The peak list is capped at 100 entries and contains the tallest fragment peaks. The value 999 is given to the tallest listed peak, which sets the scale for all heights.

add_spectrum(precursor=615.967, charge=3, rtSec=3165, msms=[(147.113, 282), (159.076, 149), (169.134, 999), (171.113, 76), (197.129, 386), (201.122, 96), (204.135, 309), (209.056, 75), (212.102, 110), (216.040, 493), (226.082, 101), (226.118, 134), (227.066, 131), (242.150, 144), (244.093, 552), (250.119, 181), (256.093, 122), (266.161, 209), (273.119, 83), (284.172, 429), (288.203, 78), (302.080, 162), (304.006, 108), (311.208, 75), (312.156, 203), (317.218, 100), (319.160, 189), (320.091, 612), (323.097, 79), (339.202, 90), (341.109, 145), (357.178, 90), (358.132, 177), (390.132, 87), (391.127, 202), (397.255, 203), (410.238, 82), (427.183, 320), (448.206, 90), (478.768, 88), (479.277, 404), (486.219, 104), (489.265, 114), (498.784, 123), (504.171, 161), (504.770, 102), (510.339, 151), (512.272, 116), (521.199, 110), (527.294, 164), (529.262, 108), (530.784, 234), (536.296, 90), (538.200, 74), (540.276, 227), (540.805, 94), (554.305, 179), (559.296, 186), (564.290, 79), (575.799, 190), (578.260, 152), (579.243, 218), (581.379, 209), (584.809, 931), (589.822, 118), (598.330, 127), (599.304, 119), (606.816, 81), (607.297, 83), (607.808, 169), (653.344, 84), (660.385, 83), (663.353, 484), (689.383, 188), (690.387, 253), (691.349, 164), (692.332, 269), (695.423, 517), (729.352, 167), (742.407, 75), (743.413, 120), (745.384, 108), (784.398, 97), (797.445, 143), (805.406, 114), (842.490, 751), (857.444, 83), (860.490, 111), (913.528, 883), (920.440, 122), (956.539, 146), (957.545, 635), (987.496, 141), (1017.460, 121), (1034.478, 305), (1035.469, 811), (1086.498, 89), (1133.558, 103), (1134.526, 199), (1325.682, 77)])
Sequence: DQNYPGAIAIHHPNVAE
Match probability: 65%
Precursor neutral mass: 1844.879 Da
Assigned peaks:
226.082 → b2-H2O
227.066 → b2-NH3
244.093 → b2
341.109 → b3-NH3
358.132 → b3
504.171 → b4-NH3
521.199 → b4
529.262 → y5
663.353 → y13^2+
805.406 → b15-H2O^2+
987.496 → y9
1325.682 → y13

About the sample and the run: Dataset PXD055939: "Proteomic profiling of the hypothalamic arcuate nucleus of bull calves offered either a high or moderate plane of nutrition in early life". Organism(s): Bos taurus. The study asks how a high versus moderate plane of nutrition from 2 to 12 weeks of age affects the proteome of the hypothalamic arcuate nucleus in dairy bull calves, in the context of earlier reproductive development. Arcuate nucleus tissue was collected at 12 weeks of age from calves in both diet groups and analysed by label-free proteomics, alongside miRNA and mRNA sequencing. The sample: material: hypothalamic arcuate nucleus. Enzyme: trypsin. Fragmentation was carried out by HCD, with Q Exactive HF as the instrument.